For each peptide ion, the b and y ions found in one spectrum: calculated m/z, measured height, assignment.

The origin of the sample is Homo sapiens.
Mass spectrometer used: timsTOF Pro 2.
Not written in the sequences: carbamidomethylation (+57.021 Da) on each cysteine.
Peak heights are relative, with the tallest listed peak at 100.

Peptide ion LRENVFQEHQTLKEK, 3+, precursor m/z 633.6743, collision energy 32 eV
276.155	19	y2
442.253	79	y7++
506.775	71	y8++
508.762	46	b8++
513.278	83	b4
517.334	14	y4
577.291	34	b9++
612.346	67	b5
618.382	16	y5
641.320	86	b10++
691.844	100	b11++
746.441	14	y6
748.386	50	b12++
759.415	51	b6
812.434	37	b13++
876.955	79	b14++
883.500	73	y7
887.473	91	b7
1016.516	33	b8
1153.575	49	b9

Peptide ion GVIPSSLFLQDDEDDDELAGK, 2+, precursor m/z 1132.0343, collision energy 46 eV
270.181	100	b3
388.255	67	y4
541.298	64	b6
654.382	66	b7
747.352	27	y7
801.451	43	b8
914.535	29	b9
1042.593	22	b10
1221.475	56	y11
1349.534	30	y12
1462.618	23	y13
1516.717	37	b14
1609.686	23	y14

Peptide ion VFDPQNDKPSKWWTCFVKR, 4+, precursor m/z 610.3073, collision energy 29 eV
303.214	14	y2
362.171	48	b3
402.282	59	y3
405.718	36	y6++
498.758	48	y7++
549.351	9	y4
564.770	41	b10++
591.797	50	y8++
655.845	79	y9++
709.381	50	y5
721.857	45	b12++
747.887	69	y11++
810.429	74	y6
811.935	84	y12++
869.448	77	y13++
926.470	30	y14++
990.499	12	y15++
996.508	100	y7
1039.026	30	y16++
1182.588	22	y8
1494.767	44	y11

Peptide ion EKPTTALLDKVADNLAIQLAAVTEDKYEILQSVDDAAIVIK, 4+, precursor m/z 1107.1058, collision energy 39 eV
359.265	55	y3
472.349	23	y4
543.386	23	y5
579.822	35	y11++
614.424	10	y6
636.364	100	y12++
729.451	42	y7
805.443	45	b15++
844.477	56	y8
943.546	10	y9
969.525	9	b9
1030.578	20	y10
1053.594	9	b20++
1125.099	88	y20++
1138.647	41	b22++
1158.636	9	y11
1160.618	54	y21++
1189.171	43	b23++
1196.136	23	y22++
1253.692	34	b24++
1271.721	25	y12
1316.708	9	y24++
1456.784	9	b27++
1521.306	11	b28++
1577.848	9	b29++

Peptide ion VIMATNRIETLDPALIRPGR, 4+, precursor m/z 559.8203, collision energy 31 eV
243.151	13	y4++
329.193	12	y3
391.753	25	y7++
440.280	100	y8++
485.294	21	y4
554.335	40	y10++
598.378	30	y5
604.859	11	y11++
630.328	10	b6
669.380	25	y12++
711.462	9	y6
763.406	17	b14++
876.490	31	b16++
1012.557	26	y18++

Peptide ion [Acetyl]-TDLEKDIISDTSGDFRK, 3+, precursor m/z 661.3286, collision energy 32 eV
311.669	45	y5++
355.185	28	y6++
405.709	52	y7++
450.282	37	y3
463.222	35	y8++
506.738	44	y9++
563.280	64	y10++
565.309	13	y4
586.788	21	b10++
619.822	34	y11++
622.331	100	y5
677.336	30	y12++
709.363	74	y6
741.383	30	y13++
805.905	36	y14++
810.410	24	y7
862.447	26	y15++
919.960	45	y16++
925.437	22	y8
1012.469	7	y9
1125.553	19	y10
1238.638	15	y11

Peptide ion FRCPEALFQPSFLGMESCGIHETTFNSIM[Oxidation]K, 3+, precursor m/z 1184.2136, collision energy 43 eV
294.148	44	y2
494.264	100	y4
608.307	34	y5
612.290	39	y10++
820.874	41	y14++
856.423	31	y7
874.424	34	b7
1164.534	81	b20++
1201.545	34	y21++
1265.574	88	y22++
1529.188	39	b26++
1640.741	39	y14

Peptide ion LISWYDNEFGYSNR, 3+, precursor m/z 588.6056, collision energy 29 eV
227.175	30	b2
289.162	28	y2
372.177	26	y6++
376.194	29	y3
539.257	73	y4
596.279	100	y5
743.347	70	y6
872.390	45	y7
892.420	50	b7
986.433	48	y8
1021.463	13	b8
1101.460	30	y9

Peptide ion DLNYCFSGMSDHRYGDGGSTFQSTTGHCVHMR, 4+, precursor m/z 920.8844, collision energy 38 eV
343.161	68	b3
420.192	11	y6++
443.218	13	y3
448.703	61	y7++
506.225	30	b4
542.287	12	y4
593.266	51	y10++
657.296	57	y11++
666.255	51	b5
702.317	60	y5
792.322	90	b13++
813.324	12	b6
839.376	46	y6
881.891	12	y16++
896.398	29	y7
902.364	54	b15++
959.878	66	b16++
967.915	30	y18++
997.445	70	y8
1016.899	56	b18++
1049.447	100	y19++
1060.415	60	b19++
1098.493	24	y9
1196.027	58	y21++
1248.503	78	b22++
1253.540	12	y22++
1292.019	24	b23++
1421.577	80	b26++
1434.603	58	y26++

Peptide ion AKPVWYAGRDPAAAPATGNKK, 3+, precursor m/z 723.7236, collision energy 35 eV
275.208	42	y2
358.208	43	y7++
429.246	12	y9++
513.291	30	y11++
547.320	15	y5
572.799	33	b10++
582.340	8	b5
618.357	22	y6
656.844	32	b12++
677.365	9	y14++
692.362	17	b13++
712.884	14	y15++
715.410	5	y7
727.881	35	b14++
794.416	24	y16++
857.484	13	y9
862.449	14	b17++
887.455	23	y17++
936.989	15	y18++
985.516	100	y19++
1025.574	14	y11

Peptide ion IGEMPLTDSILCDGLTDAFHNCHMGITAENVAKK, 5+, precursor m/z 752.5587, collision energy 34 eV
300.155	99	b3
346.245	24	y3
431.196	35	b4
487.287	35	y9++
528.249	72	b5
581.318	84	y11++
641.333	57	b6
649.848	48	y12++
688.399	9	y6
742.380	9	b7
759.436	44	y7
786.885	35	y14++
855.414	84	y15++
857.407	100	b8
860.484	58	y8
928.948	28	y16++
944.439	50	b9
964.467	46	y17++
1021.980	17	y18++
1030.589	45	y10
1057.523	8	b10
1072.504	42	y19++
1129.046	43	y20++
1157.557	28	y21++
1161.630	18	y11
1170.608	17	b11
1215.070	36	y22++
1295.086	20	y23++
1351.628	32	y24++

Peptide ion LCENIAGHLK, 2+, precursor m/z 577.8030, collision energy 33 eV
274.122	12	b2
397.256	80	y3
454.277	95	y4
517.208	54	b4
525.314	100	y5
630.292	94	b5
638.398	54	y6
701.329	37	b6
752.441	51	y7
881.484	82	y8
1008.493	24	b9
1041.515	100	y9

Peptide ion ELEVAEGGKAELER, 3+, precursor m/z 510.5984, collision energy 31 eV
304.162	46	y2
373.214	66	y6++
401.725	88	y7++
417.246	41	y3
430.235	100	y8++
530.275	28	y10++
546.288	77	y4
579.809	70	y11++
617.325	76	y5
745.420	28	y6
802.442	27	y7
859.463	15	y8
988.506	23	y9